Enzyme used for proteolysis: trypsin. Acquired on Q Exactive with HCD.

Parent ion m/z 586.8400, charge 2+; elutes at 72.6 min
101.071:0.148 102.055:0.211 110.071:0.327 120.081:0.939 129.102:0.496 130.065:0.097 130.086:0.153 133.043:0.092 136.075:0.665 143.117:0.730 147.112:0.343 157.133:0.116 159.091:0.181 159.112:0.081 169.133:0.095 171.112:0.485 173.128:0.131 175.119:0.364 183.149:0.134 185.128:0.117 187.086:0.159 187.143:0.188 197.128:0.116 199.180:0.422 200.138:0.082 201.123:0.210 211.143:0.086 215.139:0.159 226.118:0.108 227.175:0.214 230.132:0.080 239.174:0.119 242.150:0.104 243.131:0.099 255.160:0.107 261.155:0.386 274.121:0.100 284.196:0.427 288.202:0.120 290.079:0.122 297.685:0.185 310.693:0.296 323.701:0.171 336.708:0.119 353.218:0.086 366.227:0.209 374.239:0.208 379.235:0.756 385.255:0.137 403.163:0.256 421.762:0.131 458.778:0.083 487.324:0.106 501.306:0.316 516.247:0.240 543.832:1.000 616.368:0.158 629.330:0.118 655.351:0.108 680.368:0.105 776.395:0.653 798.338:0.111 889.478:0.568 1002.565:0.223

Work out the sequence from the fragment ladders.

Precursor m/z 586.8400 at 2+ works out to 1171.665 Da neutral mass.

Here is the y series, read from the C-terminus and starting from water plus a proton (19.018):
y1 147.112: +128.094 = K
y2 261.155: +114.043 = N
y3 374.239: +113.084 = L/I
y4 487.324: +113.085 = L/I
y5 616.368: +129.044 = E
y6 776.395: +160.027 = C(+57.02)
y7 889.478: +113.083 = L/I
y8 1002.565: +113.087 = L/I
From the last y ion up to MH+: 170.11 = perhaps A + V, or G + L/I (order unknown)

b ions: N-terminus first, starting mass one proton (1.007):
b2 171.112: +170.105 = perhaps A + V, or G + L/I (order unknown)
b3 284.196: +113.084 = L/I

What the steps support is [170.105 Da]LLC[Carbamidomethyl]ELLNK; they leave the rest open. I and L are not distinguished.

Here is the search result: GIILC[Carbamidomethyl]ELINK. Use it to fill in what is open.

GI accounts for the 170.105 gap (calc. 170.106).
The peptide's calculated mass is 1171.663 Da.

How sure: 99%
Peak assignments: 102.055 Imm-E; 129.102 y_1-H2O; 130.086 y_1-NH3; 133.043 Imm-C(cam); 143.117 a_2; 147.112 y_1; 171.112 b_2; 261.155 y_2; 284.196 b_3; 374.239 y_3; 403.163 int LC[Carbamidomethyl]E; 487.324 y_4; 516.247 int ILC[Carbamidomethyl]E; 616.368 y_5; 776.395 y_6; 889.478 y_7; 1002.565 y_8